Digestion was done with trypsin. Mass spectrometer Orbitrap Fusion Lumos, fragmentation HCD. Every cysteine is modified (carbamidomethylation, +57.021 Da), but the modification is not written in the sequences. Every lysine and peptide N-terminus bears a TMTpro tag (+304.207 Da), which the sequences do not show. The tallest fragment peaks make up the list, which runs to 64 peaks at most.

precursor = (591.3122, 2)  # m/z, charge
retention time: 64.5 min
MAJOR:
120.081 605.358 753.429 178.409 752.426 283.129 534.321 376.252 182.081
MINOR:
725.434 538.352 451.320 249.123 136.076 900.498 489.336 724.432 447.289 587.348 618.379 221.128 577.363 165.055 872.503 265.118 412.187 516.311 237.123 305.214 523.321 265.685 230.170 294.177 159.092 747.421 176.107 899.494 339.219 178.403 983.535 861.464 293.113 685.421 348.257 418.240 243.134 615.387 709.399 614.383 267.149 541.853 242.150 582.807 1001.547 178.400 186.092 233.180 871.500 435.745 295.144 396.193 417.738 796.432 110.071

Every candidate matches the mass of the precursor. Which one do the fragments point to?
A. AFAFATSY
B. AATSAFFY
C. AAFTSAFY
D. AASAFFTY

D - AASAFFTY. Matched b and y fragment ions: 3 for A, 3 for B, 3 for C and 8 for D.

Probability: 99%
Ions assigned: 120.08 [imm(F)], 136.08 [imm(Y)], 182.08 [y1], 221.13 [internal-FT-CO], 249.12 [internal-FT], 265.12 [y2-H2O], 267.15 [internal-FF-CO], 283.13 [y2], 295.14 [internal-FF], 305.21 [intact tag], 348.26 [a1], 376.25 [b1], 396.19 [internal-FFT], 412.19 [y3-H2O], 447.29 [b2], 516.31 [b3-H2O], 534.32 [b3], 577.36 [a4], 587.35 [b4-H2O], 605.36 [b4], 724.43 [a5], 752.43 [b5], 871.50 [a6], 899.49 [b6]